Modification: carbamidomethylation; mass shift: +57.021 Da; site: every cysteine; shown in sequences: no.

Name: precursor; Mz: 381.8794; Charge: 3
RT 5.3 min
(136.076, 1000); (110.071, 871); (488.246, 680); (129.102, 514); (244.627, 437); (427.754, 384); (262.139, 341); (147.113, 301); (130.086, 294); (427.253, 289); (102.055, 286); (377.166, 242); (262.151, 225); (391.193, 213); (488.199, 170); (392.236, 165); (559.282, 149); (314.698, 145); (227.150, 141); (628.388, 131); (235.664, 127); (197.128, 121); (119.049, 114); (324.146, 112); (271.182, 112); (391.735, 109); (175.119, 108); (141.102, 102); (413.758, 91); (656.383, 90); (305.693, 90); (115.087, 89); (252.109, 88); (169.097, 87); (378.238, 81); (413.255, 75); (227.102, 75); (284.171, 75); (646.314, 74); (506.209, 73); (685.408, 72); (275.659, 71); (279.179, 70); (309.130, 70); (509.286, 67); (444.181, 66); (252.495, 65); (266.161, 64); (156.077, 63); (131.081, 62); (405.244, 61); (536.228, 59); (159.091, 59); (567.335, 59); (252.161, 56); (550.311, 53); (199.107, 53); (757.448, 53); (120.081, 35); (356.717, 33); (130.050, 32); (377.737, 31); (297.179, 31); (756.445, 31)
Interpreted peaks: 175.12 (y1 +R); 262.15 (y2 +S); 391.19 (y3 +E); 488.25 (y4 +P); 244.63 (y4^2+); 559.28 (y5 +A); 646.31 (y6 +S); 656.38 (b6); 567.34 (b5-18); 284.17 (b5-18^2+); 628.39 (a6); 102.06 (imm. E)
Proposed sequence: KRNVSAPESR - 99%
Mods: none; Elemental formula: C46H82N18O16; Error: +0.7 ppm; Matched intensity: 25%; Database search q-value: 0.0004; Order not shown by the fragments: K1-V4

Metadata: The sample derives from Homo sapiens. Sample details: material: right atrium biopsy; clinical group: mitral valve regurgitation; fraction: 6. Digestion: trypsin. Instrument: Q Exactive, HCD.